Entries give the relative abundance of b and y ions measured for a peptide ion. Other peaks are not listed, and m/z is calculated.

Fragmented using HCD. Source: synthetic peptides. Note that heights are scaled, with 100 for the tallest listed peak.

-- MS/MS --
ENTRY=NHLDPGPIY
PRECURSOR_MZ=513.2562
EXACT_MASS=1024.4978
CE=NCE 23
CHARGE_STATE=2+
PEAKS
634.294; 100% (b6) | 366.177; 82% (b7^2) | 844.431; 70% (b8) | 182.081; 51% (y1) | 480.220; 20% (b4) | 422.719; 12% (b8^2)
546.292; 10% (y5) | 392.218; 7% (y3) | 317.651; 4% (b6^2) | 731.347; 2% (b7) | 252.109; 2% (b2) | 365.193; 2% (b3)
295.165; 1% (y2) | 661.319; 1% (y6) | 577.273; 1% (b5) | 449.239; 1% (y4)

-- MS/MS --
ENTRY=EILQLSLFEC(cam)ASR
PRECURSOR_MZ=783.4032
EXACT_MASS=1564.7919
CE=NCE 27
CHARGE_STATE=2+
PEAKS
969.446; 100% (y8) | 1082.530; 56% (y9) | 769.330; 48% (y6) | 882.414; 29% (y7) | 1210.589; 26% (y10) | 243.134; 25% (b2)
622.261; 20% (y5) | 484.277; 19% (b4) | 493.219; 12% (y4) | 356.218; 11% (b3) | 662.340; 11% (y11^2) | 1323.673; 11% (y11)
605.798; 5% (y10^2) | 262.151; 5% (y2) | 333.188; 5% (y3) | 684.393; 4% (b6) | 175.119; 3% (y1) | 797.477; 2% (b7)
944.545; 1% (b8) | 1073.588; 1% (b9) | 541.769; 1% (y9^2)

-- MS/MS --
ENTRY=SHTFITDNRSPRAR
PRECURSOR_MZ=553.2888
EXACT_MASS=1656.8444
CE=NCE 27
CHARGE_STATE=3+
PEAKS
717.384; 100% (y12^2) | 428.747; 68% (y7^2) | 225.098; 68% (b2) | 666.860; 41% (y11^2) | 326.146; 15% (b3) | 593.326; 12% (y10^2)
802.373; 11% (b7) | 536.784; 11% (y9^2) | 175.119; 6% (y1) | 473.214; 4% (b4) | 486.260; 2% (y8^2) | 371.725; 1% (y6^2)

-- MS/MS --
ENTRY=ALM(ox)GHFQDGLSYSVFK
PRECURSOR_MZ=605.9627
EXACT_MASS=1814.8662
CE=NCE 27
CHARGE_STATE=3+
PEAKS
816.380; 100% (y14^2) | 730.377; 79% (y6) | 973.420; 29% (b9) | 185.128; 24% (b2) | 742.862; 22% (y13^2) | 643.345; 21% (y5)
294.181; 17% (y2) | 480.282; 16% (y4) | 1015.509; 15% (y9) | 487.213; 14% (b9^2) | 900.483; 14% (y8) | 714.351; 11% (y12^2)
843.461; 9% (y7) | 872.922; 7% (y15^2) | 458.703; 6% (b8^2) | 147.113; 6% (y1) | 1290.636; 5% (y11) | 393.250; 5% (y3)
365.692; 5% (y6^2) | 1086.504; 5% (b10) | 801.371; 4% (b7) | 587.271; 4% (b11^2) | 526.244; 4% (b5) | 1143.568; 4% (y10)
332.164; 4% (b3) | 673.313; 3% (b6) | 543.755; 3% (b10^2) | 401.189; 3% (b7^2) | 916.398; 3% (b8) | 422.234; 2% (y7^2)
322.176; 1% (y5^2) | 761.853; 1% (b14^2) | 645.822; 1% (y11^2) | 1173.536; 1% (b11) | 337.160; 1% (b6^2) | 197.128; 1% (y3^2)

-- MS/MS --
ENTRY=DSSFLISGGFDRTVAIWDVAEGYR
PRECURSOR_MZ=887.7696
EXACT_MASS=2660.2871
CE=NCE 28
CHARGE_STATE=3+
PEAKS
999.987; 100% (y18^2) | 1056.529; 84% (y19^2) | 956.471; 36% (y17^2) | 995.458; 29% (y8) | 1113.071; 27% (y20^2) | 550.251; 25% (b5)
1179.579; 21% (y10) | 809.379; 14% (y7) | 595.283; 13% (y5) | 663.335; 13% (b6) | 927.960; 12% (y16^2) | 768.402; 10% (y13^2)
694.352; 10% (y6) | 395.204; 9% (y3) | 437.167; 7% (b4)

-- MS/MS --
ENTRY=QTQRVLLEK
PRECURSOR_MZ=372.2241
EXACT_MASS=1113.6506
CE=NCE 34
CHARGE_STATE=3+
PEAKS
147.113; 100% (y1) | 276.155; 50% (y2) | 389.239; 48% (y3) | 502.324; 19% (y4) | 379.250; 12% (y6^2) | 484.780; 11% (b8^2)
443.279; 10% (y7^2) | 493.803; 9% (y8^2) | 230.114; 6% (b2) | 601.392; 4% (y5) | 726.426; 2% (b6) | 613.342; 2% (b5)
257.640; 2% (b4^2) | 514.273; 2% (b4) | 358.172; 1% (b3) | 420.259; 1% (b7^2) | 307.174; 1% (b5^2)

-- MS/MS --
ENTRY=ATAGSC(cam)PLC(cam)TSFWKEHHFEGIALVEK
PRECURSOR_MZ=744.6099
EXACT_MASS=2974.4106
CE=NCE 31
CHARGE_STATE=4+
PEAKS
810.075; 100% (y20^3) | 173.092; 55% (b2) | 1214.609; 45% (y20^2) | 863.419; 32% (y21^3) | 147.113; 26% (y1) | 1109.541; 24% (y18^2)
1029.526; 21% (y17^2) | 935.116; 20% (y24^3) | 571.814; 20% (y10^2) | 276.155; 19% (y2) | 1005.562; 16% (y9) | 640.343; 14% (y11^2)
375.224; 12% (y3) | 979.002; 12% (y16^2) | 861.952; 12% (y14^2) | 892.430; 11% (y22^3) | 768.912; 9% (y13^2) | 858.493; 8% (y8)
740.030; 8% (y18^3) | 559.345; 7% (y5) | 777.725; 6% (y19^3) | 488.308; 6% (y4) | 1166.083; 6% (y19^2) | 301.151; 5% (b4)
704.865; 4% (y12^2) | 548.213; 3% (b6)

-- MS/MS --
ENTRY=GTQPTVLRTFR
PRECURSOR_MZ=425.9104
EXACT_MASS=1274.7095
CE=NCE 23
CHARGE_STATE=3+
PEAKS
495.298; 100% (y8^2) | 559.327; 37% (y9^2) | 159.076; 5% (b2) | 346.714; 5% (y5^2) | 446.772; 3% (y7^2) | 175.119; 3% (y1)
396.248; 2% (y6^2) | 287.135; 1% (b3) | 290.172; 1% (y4^2)